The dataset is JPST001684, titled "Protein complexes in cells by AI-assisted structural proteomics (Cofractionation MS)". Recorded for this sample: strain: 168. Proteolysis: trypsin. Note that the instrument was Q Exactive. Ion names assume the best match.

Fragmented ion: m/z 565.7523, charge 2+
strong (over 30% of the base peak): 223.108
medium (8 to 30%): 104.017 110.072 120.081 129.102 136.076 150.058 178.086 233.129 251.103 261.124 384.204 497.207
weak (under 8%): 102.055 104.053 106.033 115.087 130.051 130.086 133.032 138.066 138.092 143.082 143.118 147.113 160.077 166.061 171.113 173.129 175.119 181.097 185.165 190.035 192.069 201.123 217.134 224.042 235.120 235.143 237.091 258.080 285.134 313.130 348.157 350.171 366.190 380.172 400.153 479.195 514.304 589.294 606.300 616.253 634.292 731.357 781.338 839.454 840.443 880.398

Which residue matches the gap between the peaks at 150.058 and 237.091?
A residue mass of 87.032, that of serine (S), matches the observed gap of 87.033.

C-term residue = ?
Methionine, M.

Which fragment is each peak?
y1+ +M = 150.058 | y2+ +S = 237.091 | y3+ +Y = 400.153 | y4+ +P = 497.207 | y6+ +FH = 781.338 | y7+ +V = 880.398 | b2+ +SY = 251.103 | b3+ +V = 350.171 | b5+ +FH = 634.292 | b6+ +P = 731.357 | y4-H2O+ = 479.195 | y5-H2O+ = 616.253 | a2+ = 223.108 | a5+ = 606.300 | internal PY-CO = 233.129 | internal HP = 235.120 | internal PY = 261.124 | internal FH = 285.134 | internal PYS = 348.157 | internal VFH = 384.204 | M immonium = 104.053 | H immonium = 110.072 | F immonium = 120.081 | Y immonium = 136.076

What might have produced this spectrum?
SYVFHPYSM
Certainty: high

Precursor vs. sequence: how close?
The m/z calculates to 565.7524, so the error is -0.2 ppm.